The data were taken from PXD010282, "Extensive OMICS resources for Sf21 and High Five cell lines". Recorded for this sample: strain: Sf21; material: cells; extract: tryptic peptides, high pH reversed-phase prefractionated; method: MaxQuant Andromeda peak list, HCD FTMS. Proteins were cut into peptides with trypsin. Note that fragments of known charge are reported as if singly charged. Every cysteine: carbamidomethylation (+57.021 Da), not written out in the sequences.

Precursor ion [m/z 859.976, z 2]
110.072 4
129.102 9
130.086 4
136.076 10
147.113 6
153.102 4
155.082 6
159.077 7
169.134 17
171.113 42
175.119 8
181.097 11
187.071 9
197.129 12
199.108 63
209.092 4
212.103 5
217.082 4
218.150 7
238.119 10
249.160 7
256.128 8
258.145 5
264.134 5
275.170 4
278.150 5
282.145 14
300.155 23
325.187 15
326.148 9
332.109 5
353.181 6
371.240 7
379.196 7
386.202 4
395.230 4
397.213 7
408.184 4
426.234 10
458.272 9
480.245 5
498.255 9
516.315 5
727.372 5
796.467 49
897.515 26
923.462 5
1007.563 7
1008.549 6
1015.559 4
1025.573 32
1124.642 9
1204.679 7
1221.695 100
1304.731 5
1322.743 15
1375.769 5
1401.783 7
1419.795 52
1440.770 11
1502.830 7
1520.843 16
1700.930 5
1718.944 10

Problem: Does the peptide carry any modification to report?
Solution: No reportable modification.

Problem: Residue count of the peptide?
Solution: The peptide is 16 residues long.

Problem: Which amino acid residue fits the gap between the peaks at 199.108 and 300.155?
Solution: Here the gap is 101.047, a match for threonine (T) with its residue mass of 101.048.

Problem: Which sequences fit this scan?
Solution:
- TPTPTPVQTPLQSPVR, 99%

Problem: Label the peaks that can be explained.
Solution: y1 at 175.119, y3 at 371.240, y4 at 458.272, y7 at 796.467, y8 at 897.515, y9 at 1025.573, y10 at 1124.642, y11 at 1221.695, y12 at 1322.743, y13 at 1419.795, y14 at 1520.843, b2 at 199.108, b3 at 300.155, b5 at 498.255, y9-H2O at 1007.563, y9-NH3 at 1008.549, y11-NH3 at 1204.679, y12-H2O at 1304.731, y13-H2O at 1401.783, y14-H2O at 1502.830, b2-H2O at 181.097, b3-H2O at 282.145, b4-H2O at 379.196, b5-H2O at 480.245, a2 at 171.113, parent at 1718.944, int(PV-CO) at 169.134, int(PV) at 197.129, int(PVQ) at 325.187, int(PTPV) at 395.230, int(TPVQ) at 426.234

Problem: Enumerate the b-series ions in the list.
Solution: b2, b3 and b5.